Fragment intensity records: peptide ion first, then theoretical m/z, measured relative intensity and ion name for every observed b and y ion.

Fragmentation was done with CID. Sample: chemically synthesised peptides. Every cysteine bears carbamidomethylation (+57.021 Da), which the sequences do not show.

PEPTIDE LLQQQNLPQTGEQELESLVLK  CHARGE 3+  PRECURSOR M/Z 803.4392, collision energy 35
[785.920,100.00][y14^2] [838.478,37.99][b7] [688.424,18.01][y6]
[842.462,16.00][y15^2] [673.364,13.00][y12^2] [559.381,12.00][y5]
[725.394,12.00][b6] [737.393,10.00][y13^2] [1091.571,9.00][y19^2]
[930.551,8.00][y8] [1058.609,8.00][y9] [1063.589,8.00][b9]
[899.483,7.00][y16^2] [355.234,5.00][b3] [472.349,5.00][y4]
[611.351,5.00][b5] [963.513,5.00][y17^2] [1027.542,5.00][y18^2]
[1244.673,5.00][y11] [359.265,4.00][y3] [935.531,4.00][b8]
[260.197,3.00][y2] [594.330,3.00][y10^2] [622.840,3.00][y11^2]
[1148.113,3.00][y20^2] [1164.637,3.00][b10] [1345.721,3.00][y12]
[483.293,2.00][b4] [529.808,2.00][y9^2] [1187.652,2.00][y10]
[1221.659,2.00][b11] [1350.701,2.00][b12] [401.258,1.00][y7^2]

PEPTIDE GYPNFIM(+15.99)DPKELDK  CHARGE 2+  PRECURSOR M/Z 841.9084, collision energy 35
[731.866,100.00][y12^2] [729.414,39.99][y6] [954.403,14.00][b8]
[991.477,8.00][y8] [1104.561,8.00][y9] [692.340,5.00][b6]
[711.342,4.00][b12^2] [813.398,4.00][y13^2] [1251.629,3.00][y10]
[1536.704,3.00][b13] [375.224,2.00][y3] [504.266,2.00][y4]
[579.256,2.00][b5] [626.318,2.00][y10^2] [1365.672,2.00][y11]
[1421.677,2.00][b12] [1462.725,2.00][y12] [768.856,1.00][b13^2]
[1308.593,1.00][b11]

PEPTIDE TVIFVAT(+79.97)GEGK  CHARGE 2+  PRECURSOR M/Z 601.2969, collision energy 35
[1001.470,100.00][y9] [888.386,97.02][y8] [501.239,74.02][y9^2]
[642.249,58.01][y6] [741.318,58.01][y7] [201.123,37.01][b2]
[571.212,34.01][y5] [314.207,32.01][b3] [560.344,27.00][b5]
[998.459,24.00][b9] [390.198,21.00][y4] [461.276,21.00][b4]
[333.177,12.00][y3] [631.381,11.00][b6] [204.134,10.00][y2]
[444.697,5.00][y8^2] [812.395,5.00][b7] [1055.481,5.00][b10]
[371.163,4.00][y7^2] [550.773,4.00][y10^2] [869.417,2.00][b8]

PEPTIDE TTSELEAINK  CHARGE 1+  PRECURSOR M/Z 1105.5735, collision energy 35
[732.341,100.00][b7] [445.277,78.56][y4] [687.404,66.06][y6]
[845.425,58.94][b8] [903.478,42.85][y8] [574.320,41.06][y5]
[661.304,25.00][b6] [374.240,17.86][y3] [532.261,16.08][b5]
[816.446,16.08][y7] [959.468,14.28][b9] [419.177,5.36][b4]
[1004.526,3.57][y9]

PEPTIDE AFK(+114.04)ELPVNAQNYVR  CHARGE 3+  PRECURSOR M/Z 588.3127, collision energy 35
[703.377,100.00][b5] [772.913,81.98][y12^2] [551.294,75.00][y4]
[679.352,66.99][y5] [864.432,52.00][y7] [750.389,37.99][y6]
[899.499,32.01][b7] [437.251,28.00][y3] [461.251,18.99][b3]
[432.720,18.01][y7^2] [606.822,14.00][b10^2] [400.719,12.00][b6^2]
[794.910,12.00][b13^2] [590.293,10.00][b4] [507.274,9.00][b8^2]
[663.844,9.00][b11^2] [375.698,8.00][y6^2] [745.375,8.00][b12^2]
[800.430,7.00][b6] [1013.541,7.00][b8] [651.844,5.00][y11^2]
[963.501,5.00][y8] [1060.553,3.00][y9] [1084.579,3.00][b9]
[276.150,2.00][y4^2] [295.650,2.00][b4^2] [482.254,2.00][y8^2]
[846.447,2.00][y13^2]

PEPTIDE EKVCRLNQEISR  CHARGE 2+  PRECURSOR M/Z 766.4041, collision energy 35
[701.883,100.00][y11^2] [1157.573,22.64][b9] [859.463,18.87][y7]
[375.235,16.98][y3] [746.379,11.32][y6] [637.835,9.44][y10^2]
[673.345,9.44][b5] [900.472,7.55][b7] [1028.531,7.55][b8]
[579.290,5.66][b9^2] [632.336,5.66][y5] [1270.657,5.66][b10]
[1357.689,5.66][b11] [262.151,3.78][y2] [357.213,3.78][b3]
[504.278,3.78][y4] [588.301,3.78][y9^2] [786.429,3.78][b6]
[508.286,1.89][y8^2] [635.832,1.89][b10^2] [679.348,1.89][b11^2]

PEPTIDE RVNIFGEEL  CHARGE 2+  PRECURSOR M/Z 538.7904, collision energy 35
[473.243,100.00][b8^2] [816.436,68.02][b7] [945.479,58.98][b8]
[483.304,58.01][b4] [630.372,52.00][b5] [594.277,37.01][y5]
[447.209,24.00][y4] [261.145,18.01][y2] [408.722,14.00][b7^2]
[315.690,11.00][b5^2] [687.394,10.00][b6] [370.220,7.00][b3]
[707.361,6.00][y6] [390.187,4.00][y3] [256.177,2.00][b2]
[344.200,2.00][b6^2] [821.404,2.00][y7]